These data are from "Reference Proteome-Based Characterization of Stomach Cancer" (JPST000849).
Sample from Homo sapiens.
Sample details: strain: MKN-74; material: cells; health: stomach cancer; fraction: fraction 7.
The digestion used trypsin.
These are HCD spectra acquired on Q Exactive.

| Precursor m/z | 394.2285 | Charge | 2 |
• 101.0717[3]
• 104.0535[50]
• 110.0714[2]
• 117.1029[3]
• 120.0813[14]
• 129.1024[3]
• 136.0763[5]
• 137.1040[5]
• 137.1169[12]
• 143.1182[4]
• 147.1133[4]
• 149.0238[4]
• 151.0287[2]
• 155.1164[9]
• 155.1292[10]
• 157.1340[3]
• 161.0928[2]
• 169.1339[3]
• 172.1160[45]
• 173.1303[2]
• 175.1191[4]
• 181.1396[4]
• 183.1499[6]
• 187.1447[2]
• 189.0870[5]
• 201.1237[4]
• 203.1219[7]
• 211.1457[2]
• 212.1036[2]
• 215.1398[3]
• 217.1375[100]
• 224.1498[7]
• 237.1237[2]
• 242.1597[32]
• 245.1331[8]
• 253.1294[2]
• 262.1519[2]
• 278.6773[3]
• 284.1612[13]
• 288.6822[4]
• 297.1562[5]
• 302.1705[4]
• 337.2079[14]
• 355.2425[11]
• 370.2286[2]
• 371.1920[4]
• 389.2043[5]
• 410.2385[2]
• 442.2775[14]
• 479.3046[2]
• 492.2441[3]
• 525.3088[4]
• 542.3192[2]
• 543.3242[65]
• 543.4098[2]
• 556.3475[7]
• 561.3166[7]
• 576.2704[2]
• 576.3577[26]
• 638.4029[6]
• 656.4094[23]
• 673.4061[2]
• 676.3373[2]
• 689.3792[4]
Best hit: MITSLSK[Label:13C(6)15N(2)]
Reliability: 0.99
Could also be: none
Mods: a heavy SILAC label on K7
Molecular formula: C27[13C]6H62N6[15N]2O11S
Calculated mass: 786.4401 Da
Error: +3.0 ppm
Explained intensity: 62%
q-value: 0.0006
Measured neutral mass: 786.442 Da
Stretches of unproven order: none
Interpreted peaks:
104.05 → imm. M
137.12 → y(1)-H2O
155.13 → y(1)
161.09 → int(TS-CO)
173.13 → int(SL-CO)
187.14 → int(IT-CO)
189.09 → int(TS)
201.12 → int(SL)
215.14 → int(IT)
217.14 → a(2)
224.15 → y(2)-H2O
242.16 → y(2)
245.13 → b(2)
284.16 → int(ITS-H2O)
302.17 → int(ITS)
355.24 → y(3)
389.20 → int(TSLS)
442.28 → y(4)
525.31 → y(5)-H2O
543.32 → y(5)
638.40 → y(6)-H2O
656.41 → y(6)